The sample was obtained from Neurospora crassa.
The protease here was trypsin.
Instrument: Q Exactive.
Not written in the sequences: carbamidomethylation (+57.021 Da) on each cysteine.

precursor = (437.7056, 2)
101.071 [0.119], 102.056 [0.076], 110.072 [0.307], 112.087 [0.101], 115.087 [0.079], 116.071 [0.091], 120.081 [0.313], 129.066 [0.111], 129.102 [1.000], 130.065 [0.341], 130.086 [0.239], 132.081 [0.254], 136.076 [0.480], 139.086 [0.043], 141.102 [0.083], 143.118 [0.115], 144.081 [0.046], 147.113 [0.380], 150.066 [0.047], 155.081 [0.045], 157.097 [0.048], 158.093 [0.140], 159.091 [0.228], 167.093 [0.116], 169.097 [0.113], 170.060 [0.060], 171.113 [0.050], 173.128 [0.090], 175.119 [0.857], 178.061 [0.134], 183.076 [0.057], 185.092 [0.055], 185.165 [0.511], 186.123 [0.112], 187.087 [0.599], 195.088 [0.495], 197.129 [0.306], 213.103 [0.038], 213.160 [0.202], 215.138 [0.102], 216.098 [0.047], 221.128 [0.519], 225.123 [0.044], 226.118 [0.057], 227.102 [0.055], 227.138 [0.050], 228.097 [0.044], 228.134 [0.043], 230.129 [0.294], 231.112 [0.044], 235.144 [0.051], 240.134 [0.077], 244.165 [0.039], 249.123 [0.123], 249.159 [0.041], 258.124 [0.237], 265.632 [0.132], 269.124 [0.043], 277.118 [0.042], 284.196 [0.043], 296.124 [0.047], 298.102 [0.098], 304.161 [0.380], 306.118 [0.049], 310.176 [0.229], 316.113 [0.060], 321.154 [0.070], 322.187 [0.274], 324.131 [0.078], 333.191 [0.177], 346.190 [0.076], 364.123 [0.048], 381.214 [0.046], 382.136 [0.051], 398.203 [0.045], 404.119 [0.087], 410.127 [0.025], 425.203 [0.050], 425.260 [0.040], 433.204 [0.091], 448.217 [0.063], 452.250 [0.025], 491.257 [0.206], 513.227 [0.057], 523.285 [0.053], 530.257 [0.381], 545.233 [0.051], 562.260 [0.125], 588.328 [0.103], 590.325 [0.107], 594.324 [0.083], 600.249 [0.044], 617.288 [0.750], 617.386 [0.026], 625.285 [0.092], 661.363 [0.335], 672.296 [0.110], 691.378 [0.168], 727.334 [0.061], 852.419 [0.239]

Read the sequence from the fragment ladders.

The precursor at m/z 437.7056 with charge 2+ has a neutral mass of 873.397 Da.

Reading the y ions from the C-terminus, with water plus a proton (19.018) as the start:
y1 175.119: +156.101 = R
y2 304.161: +129.042 = E
y3 433.204: +129.043 = E
y4 530.257: +97.053 = P
y5 617.288: +87.031 = S
Interval from the last y ion to the full peptide (MH+): 257.12 = perhaps A + W, or E + Q (order unknown)

Combined: <257.12>SPEER. These steps give only the mass of each gap.

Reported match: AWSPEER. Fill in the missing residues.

257.12 = AW (calculated 257.116)
The peptide's calculated mass is 873.398 Da.

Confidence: very strong, 98%
Peak labels:
| m/z | ion |
|---|---|
| 102.056 | E immonium |
| 112.087 | R-NH3 immonium |
| 158.093 | y1-NH3 |
| 159.091 | W immonium |
| 175.119 | y1 |
| 230.129 | a2 |
| 258.124 | b2 |
| 265.632 | y4++ |
| 304.161 | y2 |
| 433.204 | y3 |
| 513.227 | y4-NH3 |
| 530.257 | y4 |
| 617.288 | y5 |